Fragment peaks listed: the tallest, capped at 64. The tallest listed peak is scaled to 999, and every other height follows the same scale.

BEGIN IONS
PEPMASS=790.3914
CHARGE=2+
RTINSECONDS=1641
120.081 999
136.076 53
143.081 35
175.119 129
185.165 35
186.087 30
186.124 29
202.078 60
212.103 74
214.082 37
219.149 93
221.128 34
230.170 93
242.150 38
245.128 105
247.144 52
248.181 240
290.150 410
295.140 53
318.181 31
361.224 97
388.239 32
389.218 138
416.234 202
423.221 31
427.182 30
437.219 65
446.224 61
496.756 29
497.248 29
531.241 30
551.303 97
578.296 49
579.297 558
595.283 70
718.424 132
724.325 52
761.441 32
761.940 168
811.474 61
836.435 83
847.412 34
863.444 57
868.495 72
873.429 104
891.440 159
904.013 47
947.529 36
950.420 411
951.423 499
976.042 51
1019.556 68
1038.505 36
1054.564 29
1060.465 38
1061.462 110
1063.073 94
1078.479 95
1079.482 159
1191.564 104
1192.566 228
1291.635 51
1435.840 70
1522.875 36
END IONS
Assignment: AAFVIQPEEAYGER (99%)
Modifications: none; Molecular formula: C71H106N18O23; Calculated monoisotopic mass: 1578.7678 Da; Mass error: +0.3 ppm; Explained intensity: 39%
Fragment annotation: 120.081 (imm. F); 950.420 (y8); 290.150 (b3); 389.218 (b4); 175.119 (y1); 1061.462 (y9-NH3); 1191.564 (y10); 361.224 (a4); 1078.479 (y9); 595.283 (y5); 136.076 (imm. Y); 724.325 (y6); 1060.465 (y9-H2O); 143.081 (b2); 318.181 (AFV internal); 427.182 (PEEA internal)

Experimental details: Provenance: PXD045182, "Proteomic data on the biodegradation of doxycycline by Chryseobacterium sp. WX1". The analysed material came from Chryseobacterium sp. P567. Experimental condition: strain: WX1; material: cells; time: 24 h; medium: doxycycline degradation medium. The protein sample was treated with trypsin for digestion. Precursors were fragmented using HCD; instrument: Orbitrap Exploris 480.